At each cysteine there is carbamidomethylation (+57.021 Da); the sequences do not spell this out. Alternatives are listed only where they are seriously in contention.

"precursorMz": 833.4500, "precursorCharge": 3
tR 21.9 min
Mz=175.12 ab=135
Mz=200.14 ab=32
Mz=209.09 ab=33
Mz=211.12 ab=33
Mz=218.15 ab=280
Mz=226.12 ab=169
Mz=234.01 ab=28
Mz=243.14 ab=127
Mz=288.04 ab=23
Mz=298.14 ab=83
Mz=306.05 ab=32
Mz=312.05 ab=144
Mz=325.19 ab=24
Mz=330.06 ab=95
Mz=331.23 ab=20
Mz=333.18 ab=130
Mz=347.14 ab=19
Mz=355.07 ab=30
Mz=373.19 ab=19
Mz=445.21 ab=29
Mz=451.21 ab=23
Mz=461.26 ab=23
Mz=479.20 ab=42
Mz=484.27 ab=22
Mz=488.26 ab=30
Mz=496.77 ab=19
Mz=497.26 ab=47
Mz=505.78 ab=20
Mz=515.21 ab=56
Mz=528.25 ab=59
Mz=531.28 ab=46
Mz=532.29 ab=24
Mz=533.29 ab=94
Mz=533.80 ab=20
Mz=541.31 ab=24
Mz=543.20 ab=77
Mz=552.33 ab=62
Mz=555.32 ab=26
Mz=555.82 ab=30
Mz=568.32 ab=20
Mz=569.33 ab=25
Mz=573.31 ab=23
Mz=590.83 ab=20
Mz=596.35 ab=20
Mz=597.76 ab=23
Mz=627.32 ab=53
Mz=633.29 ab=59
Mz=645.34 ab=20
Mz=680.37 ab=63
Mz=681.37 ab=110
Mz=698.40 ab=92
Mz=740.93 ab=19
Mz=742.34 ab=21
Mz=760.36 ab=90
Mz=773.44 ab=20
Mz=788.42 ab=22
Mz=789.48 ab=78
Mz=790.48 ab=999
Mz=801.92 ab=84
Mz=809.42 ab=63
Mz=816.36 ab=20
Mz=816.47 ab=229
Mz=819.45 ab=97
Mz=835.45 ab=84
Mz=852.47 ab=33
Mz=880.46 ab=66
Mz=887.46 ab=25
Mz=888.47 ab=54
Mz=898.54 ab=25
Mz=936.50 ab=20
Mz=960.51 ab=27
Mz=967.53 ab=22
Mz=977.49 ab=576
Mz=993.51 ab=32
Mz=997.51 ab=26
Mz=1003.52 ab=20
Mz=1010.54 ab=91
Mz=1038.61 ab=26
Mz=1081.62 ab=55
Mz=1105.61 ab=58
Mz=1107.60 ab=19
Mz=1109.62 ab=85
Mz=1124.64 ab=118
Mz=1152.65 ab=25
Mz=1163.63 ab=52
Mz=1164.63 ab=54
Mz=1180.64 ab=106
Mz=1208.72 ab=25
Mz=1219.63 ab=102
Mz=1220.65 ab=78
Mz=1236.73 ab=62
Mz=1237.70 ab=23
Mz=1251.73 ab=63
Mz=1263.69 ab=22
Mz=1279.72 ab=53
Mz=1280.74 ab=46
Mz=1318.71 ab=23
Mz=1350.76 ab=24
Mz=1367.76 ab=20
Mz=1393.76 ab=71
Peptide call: ARGPGLEK(+43.01)TGVAVNKPAEFTVDAK
Probability correct: 55%
Alternative assignments: (+43.01)-ARGPGLEKTGVAVNKPAEFTVDAK - 45%
Protein match: Filamin-A (FLNA, P21333); Protein's organism: Homo sapiens; Precursor neutral mass: 2497.328 Da
Fragment matches for the first candidate:
218.15 → y2+
333.18 → y3+
533.29 → y5+
680.37 → y6+
880.46 → y8+
977.49 → y9+
1105.61 → y10+
1219.63 → y11+
1318.71 → y12+
1107.60 → y21++
552.33 → b6+
681.37 → b7+
852.47 → b8+
1010.54 → b10+
505.78 → b10++
1109.62 → b11+
1180.64 → b12+
590.83 → b12++
1279.72 → b13+
1393.76 → b14+
200.14 → y2-H2O+
211.12 → b2-NH3+
835.45 → b8-NH3+
936.50 → b9-NH3+
993.51 → b10-NH3+
496.77 → b10-H2O++
497.26 → b10-NH3++
1163.63 → b12-NH3+
1081.62 → a11+
1152.65 → a12+
1251.73 → a13+
298.14 → int PAE
325.19 → int GPGL
445.21 → int PAEF
1164.63 → b12-NH3+ iso1

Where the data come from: Source organism: Homo sapiens. Sample conditions: material: lung tissue; clinical group: lung squamous cell carcinoma tumor; method: label-free LC-MS/MS, Q Exactive, basic reversed-phase fractionation; fraction: bRPLC fraction 05. Proteins were digested with trypsin. The fragmentation method was HCD.